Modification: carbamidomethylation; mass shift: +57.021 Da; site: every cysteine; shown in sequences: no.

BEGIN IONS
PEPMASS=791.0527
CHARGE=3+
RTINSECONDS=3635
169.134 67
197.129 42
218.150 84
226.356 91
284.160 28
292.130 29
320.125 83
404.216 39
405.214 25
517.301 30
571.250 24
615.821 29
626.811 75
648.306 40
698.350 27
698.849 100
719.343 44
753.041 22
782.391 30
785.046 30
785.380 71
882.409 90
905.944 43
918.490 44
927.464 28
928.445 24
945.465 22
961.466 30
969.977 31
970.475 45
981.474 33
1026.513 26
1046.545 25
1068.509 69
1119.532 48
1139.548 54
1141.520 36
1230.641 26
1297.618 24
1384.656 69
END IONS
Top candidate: no reliable match
Measured neutral mass: 2370.136 Da

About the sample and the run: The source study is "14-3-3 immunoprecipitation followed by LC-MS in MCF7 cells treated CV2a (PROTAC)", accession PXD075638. Species of origin: Homo sapiens. The study tests whether a molecular glue-based PROTAC (CV2a), linking a 14-3-3/ERα stabilizer to a VHL ligand, stabilizes the 14-3-3/ERα complex in cells. MCF7 cells were treated with vehicle (DMSO) or 10 µM CV2a for 6 or 24 h, and endogenous 14-3-3 was immunoprecipitated and its interactors were profiled by label-free LC-MS/MS. Conditions of this sample: strain: MCF7; material: cells; extract: pan-14-3-3 immunoprecipitation. The digesting enzyme was trypsin. The measurements used Orbitrap Exploris 480 as the mass spectrometer and HCD for fragmentation.